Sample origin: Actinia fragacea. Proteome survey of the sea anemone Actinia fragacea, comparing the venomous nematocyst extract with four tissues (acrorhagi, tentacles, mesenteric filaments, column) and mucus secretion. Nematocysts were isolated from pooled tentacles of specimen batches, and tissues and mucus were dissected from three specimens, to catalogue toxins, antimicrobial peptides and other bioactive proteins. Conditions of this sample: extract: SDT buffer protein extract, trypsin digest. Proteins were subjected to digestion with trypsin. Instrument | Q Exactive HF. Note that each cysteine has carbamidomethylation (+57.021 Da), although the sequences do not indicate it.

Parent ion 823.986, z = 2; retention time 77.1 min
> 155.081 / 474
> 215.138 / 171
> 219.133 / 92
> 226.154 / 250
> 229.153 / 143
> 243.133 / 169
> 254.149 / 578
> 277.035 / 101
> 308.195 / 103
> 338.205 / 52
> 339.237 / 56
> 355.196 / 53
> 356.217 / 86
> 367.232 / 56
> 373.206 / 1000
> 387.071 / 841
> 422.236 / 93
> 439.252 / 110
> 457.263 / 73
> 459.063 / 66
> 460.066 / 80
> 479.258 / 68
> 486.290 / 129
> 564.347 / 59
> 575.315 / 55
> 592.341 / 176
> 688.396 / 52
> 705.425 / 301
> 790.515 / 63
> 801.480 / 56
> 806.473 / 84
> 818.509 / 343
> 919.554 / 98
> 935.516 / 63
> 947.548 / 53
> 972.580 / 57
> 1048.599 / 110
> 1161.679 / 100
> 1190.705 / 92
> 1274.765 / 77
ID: ELITPPLNGLILPGVT, 99%
Elemental formula: C77H131N17O22 | Monoisotopic mass: 1645.9655 Da | Matched intensity: 52% | Bonds covered: 8 of 15 | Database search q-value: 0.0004 | Protein: Branched-chain-amino-acid aminotransferase (LOC116306378, A0A6P8J2J0) | Location: 178-193 | Peptide ends: one end was not made by the enzyme
Peak assignments: 215.138 (a2), 219.133 (y2), 243.133 (b2), 254.149 (int(PGV)), 308.195 (int(PPL)), 338.205 (b3-H2O), 355.196 (y4-H2O), 356.217 (b3), 367.232 (int(LPGV)), 373.206 (y4), 422.236 (int(PPLN)), 439.252 (b4-H2O), 457.263 (b4), 479.258 (int(PPLNG)), 486.290 (y5), 592.341 (int(PPLNGL)), 935.516 (b9), 1048.599 (b10), 1161.679 (b11), 1190.705 (y12), 1274.765 (b12)